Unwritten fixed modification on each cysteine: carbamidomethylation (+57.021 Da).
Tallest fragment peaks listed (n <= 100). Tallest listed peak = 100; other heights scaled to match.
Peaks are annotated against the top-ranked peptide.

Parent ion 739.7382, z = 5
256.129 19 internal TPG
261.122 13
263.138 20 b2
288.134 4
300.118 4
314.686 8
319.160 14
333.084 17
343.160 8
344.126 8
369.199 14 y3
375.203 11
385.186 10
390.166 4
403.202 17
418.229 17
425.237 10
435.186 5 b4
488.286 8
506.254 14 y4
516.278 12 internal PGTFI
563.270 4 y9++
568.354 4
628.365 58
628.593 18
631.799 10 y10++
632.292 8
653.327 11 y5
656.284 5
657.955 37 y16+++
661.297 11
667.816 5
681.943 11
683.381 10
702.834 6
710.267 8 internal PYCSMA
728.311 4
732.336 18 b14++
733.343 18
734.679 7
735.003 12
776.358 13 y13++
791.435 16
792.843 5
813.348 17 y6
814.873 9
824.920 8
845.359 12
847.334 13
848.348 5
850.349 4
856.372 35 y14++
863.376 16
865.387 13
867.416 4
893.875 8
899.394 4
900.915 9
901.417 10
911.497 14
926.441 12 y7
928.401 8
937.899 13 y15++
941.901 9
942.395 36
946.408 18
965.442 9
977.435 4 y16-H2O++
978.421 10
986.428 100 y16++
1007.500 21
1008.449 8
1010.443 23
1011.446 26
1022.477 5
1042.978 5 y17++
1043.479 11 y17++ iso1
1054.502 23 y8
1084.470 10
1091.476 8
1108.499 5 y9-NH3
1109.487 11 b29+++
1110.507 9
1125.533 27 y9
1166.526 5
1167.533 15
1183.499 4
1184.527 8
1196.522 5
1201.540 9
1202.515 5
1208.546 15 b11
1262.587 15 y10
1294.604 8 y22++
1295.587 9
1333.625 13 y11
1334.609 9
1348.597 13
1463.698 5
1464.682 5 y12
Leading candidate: VYGDENSDKVTPGTFIPYCSMAHAQLCFHGHR
Chance of being right: 0.99
Modified residues: only the fixed ones
Calculated mass: 3693.6551 Da
Matched intensity: 39%
From protein: C-Jun-amino-terminal kinase-interacting protein 4 (SPAG9, O60271)
Position in protein: 1192-1223
Protein's organism: Homo sapiens
Neutral mass: 3693.655 Da
Order not fixed by the main ion series: V1-Y2, G3-D4, E5-V10, P12-T14, G30-R32

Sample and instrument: The biological material was derived from Homo sapiens. Recorded for this sample: material: cultured cells; fraction: HILIC fraction 14. Proteins were cut into peptides with trypsin. Fragmented by HCD.